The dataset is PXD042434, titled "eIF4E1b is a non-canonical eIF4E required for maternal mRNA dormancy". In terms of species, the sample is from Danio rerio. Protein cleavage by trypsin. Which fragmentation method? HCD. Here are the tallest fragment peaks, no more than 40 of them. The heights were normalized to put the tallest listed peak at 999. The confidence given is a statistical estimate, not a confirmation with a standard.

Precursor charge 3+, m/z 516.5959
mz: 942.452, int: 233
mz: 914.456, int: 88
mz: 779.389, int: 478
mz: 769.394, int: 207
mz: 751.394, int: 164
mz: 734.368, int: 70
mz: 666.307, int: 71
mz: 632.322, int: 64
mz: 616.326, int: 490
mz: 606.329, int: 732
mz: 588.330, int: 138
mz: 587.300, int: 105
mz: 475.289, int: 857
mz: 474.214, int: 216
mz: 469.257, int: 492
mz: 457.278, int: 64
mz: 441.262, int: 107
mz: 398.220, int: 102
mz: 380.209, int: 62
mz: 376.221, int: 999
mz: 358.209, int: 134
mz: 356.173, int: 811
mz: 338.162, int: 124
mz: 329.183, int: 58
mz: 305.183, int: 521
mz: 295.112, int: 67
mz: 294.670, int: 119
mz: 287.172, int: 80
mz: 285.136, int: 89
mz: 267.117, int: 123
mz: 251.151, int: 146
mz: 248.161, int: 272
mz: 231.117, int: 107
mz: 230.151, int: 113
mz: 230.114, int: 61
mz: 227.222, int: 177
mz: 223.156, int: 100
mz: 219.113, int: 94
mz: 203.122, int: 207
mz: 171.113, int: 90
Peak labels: [(248.161, "y2 +TK"), (305.183, "y3 +G"), (376.221, "y4 +A"), (475.289, "y5 +V"), (606.329, "y6 +M"), (769.394, "y7 +Y"), (219.113, "b2 +AF"), (356.173, "b3 +H"), (469.257, "b4 +I"), (616.326, "b5 +F"), (779.389, "b6 +Y"), (942.452, "b7 +Y"), (230.151, "y2-H2O"), (287.172, "y3-H2O"), (358.209, "y4-H2O"), (457.278, "y5-H2O"), (338.162, "b3-H2O"), (441.262, "a4"), (588.330, "a5"), (751.394, "a6"), (914.456, "a7"), (171.113, "int(VA)"), (203.122, "int(MV-CO)"), (223.156, "int(HI-CO)"), (230.114, "int(AGT)"), (231.117, "int(MV)"), (251.151, "int(HI)"), (267.117, "int(YM-CO)"), (285.136, "int(FH)"), (295.112, "int(YM)"), (329.183, "int(VAGT)"), (398.220, "int(FHI)")]
Best match: AFHIFYYMVAGTK, 0.99
Elemental formula: C76H106N16O17S | Theoretical neutral mass: 1546.7643 Da | Precursor error: +1.0 ppm | Bond coverage: 10 of 12 | From protein: Myosin-11a isoform X1 (myh11a, A0A8M9QFE6) | Species: Danio rerio | Precursor neutral mass: 1546.766 Da | Order taken from the database: A1-F2, T12-K13